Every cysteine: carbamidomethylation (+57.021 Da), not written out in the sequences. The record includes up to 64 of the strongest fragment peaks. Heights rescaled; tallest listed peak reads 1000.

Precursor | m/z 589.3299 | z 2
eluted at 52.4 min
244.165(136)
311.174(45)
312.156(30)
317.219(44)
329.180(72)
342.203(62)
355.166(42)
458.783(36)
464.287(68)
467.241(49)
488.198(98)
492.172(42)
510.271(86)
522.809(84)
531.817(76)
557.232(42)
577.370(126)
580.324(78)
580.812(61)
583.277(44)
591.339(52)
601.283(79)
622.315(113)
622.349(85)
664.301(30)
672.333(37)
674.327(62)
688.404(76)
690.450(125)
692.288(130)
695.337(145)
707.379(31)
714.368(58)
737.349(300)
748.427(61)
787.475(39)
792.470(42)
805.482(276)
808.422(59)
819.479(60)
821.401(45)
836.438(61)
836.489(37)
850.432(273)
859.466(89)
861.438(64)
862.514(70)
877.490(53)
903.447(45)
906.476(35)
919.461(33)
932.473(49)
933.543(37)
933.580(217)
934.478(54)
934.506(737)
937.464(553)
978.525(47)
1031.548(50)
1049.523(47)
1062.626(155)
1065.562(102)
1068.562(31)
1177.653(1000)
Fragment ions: 317.219 [y3 +AVK], 464.287 [y4 +F], 577.370 [y5 +L], 690.450 [y6 +L], 805.482 [y7 +D], 933.580 [y8 +K], 1062.626 [y9 +E], 531.817 [y9++], 488.198 [b4], 601.283 [b5 +L], 714.368 [b6 +L], 861.438 [b7 +F], 932.473 [b8 +A], 1031.548 [b9 +V], 787.475 [y7-H2O], 458.783 [y8-NH3++], 522.809 [y9-H2O++], 355.166 [b3-H2O], 583.277 [b5-H2O], 580.324 [precursor-H2O++], 580.812 [precursor-NH3++], 1177.653 [precursor], 342.203 [int. DLL]
Candidate peptides:
- DEKDLLFAVK | 0.99
Mods: none
Chemical formula: C54H88N12O17
Matched intensity: 41%
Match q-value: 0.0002
Precursor neutral mass: 1176.645 Da
Stretches of unproven order: none

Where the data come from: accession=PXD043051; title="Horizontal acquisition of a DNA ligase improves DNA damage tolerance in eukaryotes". Source species: Adineta vaga. Experimental condition: material: whole animal soluble protein extract. Proteolysis was carried out with trypsin. Measured on timsTOF Pro.